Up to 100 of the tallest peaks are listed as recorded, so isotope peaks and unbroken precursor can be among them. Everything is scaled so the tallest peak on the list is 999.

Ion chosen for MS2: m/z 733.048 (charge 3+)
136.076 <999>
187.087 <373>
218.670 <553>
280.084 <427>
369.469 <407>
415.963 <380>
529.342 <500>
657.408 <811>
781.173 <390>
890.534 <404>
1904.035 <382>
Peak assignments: 136.076 immonium Y, 529.342 y5, 657.408 y6
Putative peptide: AWYQELGYSIDTIQAVLAR
Chance of being right: 60%
Competing matches: none close

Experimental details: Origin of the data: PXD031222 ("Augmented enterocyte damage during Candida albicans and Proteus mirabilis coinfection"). Species in the dataset: Candida albicans and Proteus mirabilis HI4320. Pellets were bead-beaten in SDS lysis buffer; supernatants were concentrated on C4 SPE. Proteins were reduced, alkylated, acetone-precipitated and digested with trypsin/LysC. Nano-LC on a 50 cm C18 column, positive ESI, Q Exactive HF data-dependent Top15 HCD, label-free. Sample conditions: strain: HI4320; medium: KBM cell culture medium; treatment: none (unconditioned medium); time: 5 h. Enzymatic digestion was performed using trypsin. The mass spectrometer used for acquisition was Q Exactive HF.